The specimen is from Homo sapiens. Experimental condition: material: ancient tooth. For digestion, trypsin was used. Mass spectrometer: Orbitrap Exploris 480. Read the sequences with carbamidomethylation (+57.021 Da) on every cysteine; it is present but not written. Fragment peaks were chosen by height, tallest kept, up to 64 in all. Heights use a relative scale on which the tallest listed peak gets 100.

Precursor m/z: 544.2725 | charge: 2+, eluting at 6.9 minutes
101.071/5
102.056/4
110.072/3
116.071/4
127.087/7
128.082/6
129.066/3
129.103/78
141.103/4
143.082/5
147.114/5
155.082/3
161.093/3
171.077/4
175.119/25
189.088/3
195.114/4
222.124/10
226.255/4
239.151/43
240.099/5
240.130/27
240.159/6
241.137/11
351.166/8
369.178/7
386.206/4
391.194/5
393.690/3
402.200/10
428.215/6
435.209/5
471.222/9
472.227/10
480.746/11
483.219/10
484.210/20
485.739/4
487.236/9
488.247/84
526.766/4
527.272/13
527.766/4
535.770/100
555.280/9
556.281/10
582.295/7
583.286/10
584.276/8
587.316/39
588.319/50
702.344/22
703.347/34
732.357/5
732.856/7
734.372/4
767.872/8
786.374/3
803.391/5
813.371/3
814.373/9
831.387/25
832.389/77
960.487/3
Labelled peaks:
* 101.071 = a1
* 102.056 = imm(E)
* 175.119 = y1
* 239.151 = b2-18
* 369.178 = b3-17
* 386.206 = b3
* 391.194 = y3
* 471.222 = y4-17
* 483.219 = b4-18
* 484.210 = b4-17
* 488.247 = y4
* 582.295 = b5-18
* 587.316 = y5
* 702.344 = y6
* 813.371 = y7-18
* 831.387 = y7
Candidates, best first:
#1 QKEDVPSER	99%
Mods: none
Chemical formula: C44H74N14O18
Theoretical neutral mass: 1086.5306 Da
Precursor error: -0.1 ppm
Explained intensity: 33%
Bond coverage: 6 of 8
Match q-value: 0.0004
Protein match: Alpha-S1-casein (CSN1S1, P02662)
Species: Bos taurus
Neutral mass: 1086.530 Da
Termini: one end was not made by the enzyme